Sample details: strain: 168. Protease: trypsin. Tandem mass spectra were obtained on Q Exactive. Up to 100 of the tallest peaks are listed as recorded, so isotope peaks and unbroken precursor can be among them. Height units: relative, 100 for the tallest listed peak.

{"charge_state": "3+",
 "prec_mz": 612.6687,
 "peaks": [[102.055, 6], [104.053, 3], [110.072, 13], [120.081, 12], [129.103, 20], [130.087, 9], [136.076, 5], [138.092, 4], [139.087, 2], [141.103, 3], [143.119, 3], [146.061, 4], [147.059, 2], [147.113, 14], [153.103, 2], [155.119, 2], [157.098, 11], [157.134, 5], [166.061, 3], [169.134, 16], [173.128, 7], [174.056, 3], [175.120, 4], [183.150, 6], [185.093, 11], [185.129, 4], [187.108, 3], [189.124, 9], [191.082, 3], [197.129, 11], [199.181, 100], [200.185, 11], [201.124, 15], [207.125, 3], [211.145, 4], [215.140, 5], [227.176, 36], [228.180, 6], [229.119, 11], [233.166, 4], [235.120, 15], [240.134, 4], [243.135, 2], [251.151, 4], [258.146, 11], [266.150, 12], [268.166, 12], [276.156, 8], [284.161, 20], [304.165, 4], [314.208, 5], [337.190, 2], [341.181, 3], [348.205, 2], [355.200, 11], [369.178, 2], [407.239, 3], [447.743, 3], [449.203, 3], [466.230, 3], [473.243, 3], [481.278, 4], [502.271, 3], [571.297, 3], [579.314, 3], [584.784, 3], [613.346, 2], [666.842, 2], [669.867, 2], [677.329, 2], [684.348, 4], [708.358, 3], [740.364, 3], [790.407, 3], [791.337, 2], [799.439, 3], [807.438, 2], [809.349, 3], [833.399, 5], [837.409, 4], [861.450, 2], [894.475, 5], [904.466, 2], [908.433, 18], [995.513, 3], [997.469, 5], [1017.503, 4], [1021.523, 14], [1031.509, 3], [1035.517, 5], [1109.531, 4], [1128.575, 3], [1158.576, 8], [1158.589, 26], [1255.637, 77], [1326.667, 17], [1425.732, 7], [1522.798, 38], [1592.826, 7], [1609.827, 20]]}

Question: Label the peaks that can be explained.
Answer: y1 +K (147.113), y2 +E (276.156), y3 +W(+3.99) (466.230), y4 +L (579.314), y5 +E (708.358), y6 +E (837.409), y7 +A (908.433), y8 +L (1021.523), y9 +H (1158.576), y10 +P (1255.637), y11 +A (1326.667), y12 +V (1425.732), y13 +P (1522.798), y14 +S (1609.827), b2 +LL (227.176), b3 +S (314.208), y1-H2O (129.103), y1-NH3 (130.087), y2-H2O (258.146), y3-NH3 (449.203), a2 (199.181), int SP-CO (157.098), int LA-CO (157.134), int PV-CO (169.134), int LS-CO (173.128), int SP (185.093), int LA (185.129), int PV (197.129), int LS (201.124), int PH-CO (207.125), int EL-CO (215.140), int PH (235.120), int EL (243.135), int HL (251.151), int SPV-H2O (266.150), int PVA (268.166), int SPV (284.161), int LW(+3.99) (304.165), int PHL (348.205), int SPVA (355.200), int PHLAEE (677.329), imm E (102.055), imm H (110.072), a2 isotope (200.185), b2 isotope (228.180)

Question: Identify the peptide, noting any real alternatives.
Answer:
1) LLSPVAPHLAEELW(+3.99)EK | 90%

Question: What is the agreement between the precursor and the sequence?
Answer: The computed m/z is 612.6682; the error is therefore +0.7 ppm.